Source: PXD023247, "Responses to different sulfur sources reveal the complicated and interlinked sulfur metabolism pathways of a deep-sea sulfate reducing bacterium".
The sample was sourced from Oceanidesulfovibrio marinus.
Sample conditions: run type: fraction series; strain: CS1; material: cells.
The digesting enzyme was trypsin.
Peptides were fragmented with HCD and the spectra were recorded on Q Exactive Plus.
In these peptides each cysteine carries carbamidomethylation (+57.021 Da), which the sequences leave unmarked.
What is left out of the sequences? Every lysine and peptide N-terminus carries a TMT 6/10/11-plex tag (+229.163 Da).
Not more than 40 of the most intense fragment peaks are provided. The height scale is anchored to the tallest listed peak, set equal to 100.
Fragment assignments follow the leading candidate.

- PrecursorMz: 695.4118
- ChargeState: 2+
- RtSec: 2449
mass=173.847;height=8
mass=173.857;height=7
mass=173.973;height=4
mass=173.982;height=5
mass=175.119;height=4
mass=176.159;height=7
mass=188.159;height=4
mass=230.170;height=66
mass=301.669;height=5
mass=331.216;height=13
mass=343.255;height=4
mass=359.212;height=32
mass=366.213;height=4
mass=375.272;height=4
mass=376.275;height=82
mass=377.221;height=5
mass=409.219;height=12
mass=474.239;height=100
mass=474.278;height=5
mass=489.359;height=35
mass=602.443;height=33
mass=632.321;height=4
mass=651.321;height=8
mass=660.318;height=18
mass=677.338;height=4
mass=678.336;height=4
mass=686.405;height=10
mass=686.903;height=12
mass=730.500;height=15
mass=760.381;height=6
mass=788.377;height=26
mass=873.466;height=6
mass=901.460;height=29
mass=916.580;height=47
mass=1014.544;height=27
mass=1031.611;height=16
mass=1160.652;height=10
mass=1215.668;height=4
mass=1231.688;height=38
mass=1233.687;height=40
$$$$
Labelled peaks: 376.275 = y1 +K; 489.359 = y2 +I; 602.443 = y3 +L; 730.500 = y4 +Q; 916.580 = y5 +W; 1031.611 = y6 +D; 359.212 = b1 +E; 474.239 = b2 +D; 660.318 = b3 +W; 788.377 = b4 +Q; 901.460 = b5 +L; 1014.544 = b6 +I; 331.216 = a1; 632.321 = a3; 760.381 = a4; 873.466 = a5; 686.405 = prec-H2O²⁺; 686.903 = prec-NH3²⁺; 230.170 = intact tag
Suggested sequence: EDWQLIK (prob. 99%)
Monoisotopic mass: 1388.8069 Da
Intensity explained: 76%
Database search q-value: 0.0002
Neutral mass: 1388.809 Da
Residues the ladder does not order: none